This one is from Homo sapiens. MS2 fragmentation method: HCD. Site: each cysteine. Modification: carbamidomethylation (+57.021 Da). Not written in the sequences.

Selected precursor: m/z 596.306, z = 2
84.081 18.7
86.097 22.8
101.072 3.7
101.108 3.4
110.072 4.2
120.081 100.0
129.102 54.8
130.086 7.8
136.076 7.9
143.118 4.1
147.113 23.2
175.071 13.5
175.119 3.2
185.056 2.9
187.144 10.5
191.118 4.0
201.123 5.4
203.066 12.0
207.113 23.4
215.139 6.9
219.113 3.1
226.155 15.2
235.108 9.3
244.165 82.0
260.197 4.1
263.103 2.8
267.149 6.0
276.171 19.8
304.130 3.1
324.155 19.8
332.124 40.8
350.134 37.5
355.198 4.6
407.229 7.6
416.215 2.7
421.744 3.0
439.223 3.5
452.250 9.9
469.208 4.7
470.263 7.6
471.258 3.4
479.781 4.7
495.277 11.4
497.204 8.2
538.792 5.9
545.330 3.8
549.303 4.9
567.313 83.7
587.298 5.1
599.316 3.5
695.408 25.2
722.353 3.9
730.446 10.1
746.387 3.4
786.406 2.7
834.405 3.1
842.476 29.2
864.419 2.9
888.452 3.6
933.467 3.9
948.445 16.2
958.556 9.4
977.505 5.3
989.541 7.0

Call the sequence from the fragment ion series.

The neutral mass calculated from the precursor m/z 596.306 and charge 2+ is 1190.597 Da.

y fragments, read from the C-terminus, starting with one water and one proton (19.018):
y1 147.113: +128.095 = K
y2 244.165: +97.052 = P
y4 470.263: +226.098 = tentatively E + P, order unknown
y5 567.313: +97.050 = P
y6 695.408: +128.095 = K
y7 842.476: +147.068 = F
y8 989.541: +147.065 = F
What remains between the final y ion and the whole peptide (MH+)? 202.06 = tentatively A + M, or D + S, order unknown

b ladder from the N-terminus, baseline proton = 1.007:
b2 203.066: +202.059 = tentatively A + M, or D + S, order unknown
b3 350.134: +147.068 = F
b4 497.204: +147.070 = F
b6 722.353: +225.149 = tentatively K + P, order unknown
b8 948.445: +226.092 = tentatively E + P, order unknown
From the final b ion to the whole peptide (MH+ minus water): 225.15 = tentatively K + P, order unknown

From these steps alone: (202.059 Da)FFKP(226.092 Da)PK.

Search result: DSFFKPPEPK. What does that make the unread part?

- DS: calculated 202.059, observed 202.059
- PE: calculated 226.095, observed 226.092
The peptide's calculated mass is 1190.597 Da.

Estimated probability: 99%
Fragment annotation: 84.081 = Imm-K-17 | 101.108 = Imm-K | 120.081 = Imm-F | 129.102 = y1-18 | 130.086 = y1-17 | 147.113 = y1 | 175.071 = a2 | 185.056 = b2-18 | 203.066 = b2 | 207.113 = int(SF-28) | 226.155 = y2-18 | 235.108 = int(SF) | 244.165 = y2 | 276.171 = int(FK) | 324.155 = int(PPE) | 332.124 = b3-18 | 350.134 = b3 | 355.198 = y3-18 | 421.744 = y7^2+ | 452.250 = y4-18 | 469.208 = a4 | 470.263 = y4 | 495.277 = y8^2+ | 497.204 = b4 | 538.792 = y9^2+ | 549.303 = y5-18 | 567.313 = y5 | 587.298 = precursor-18^2+ | 695.408 = y6 | 722.353 = b6 | 842.476 = y7 | 948.445 = b8 | 989.541 = y8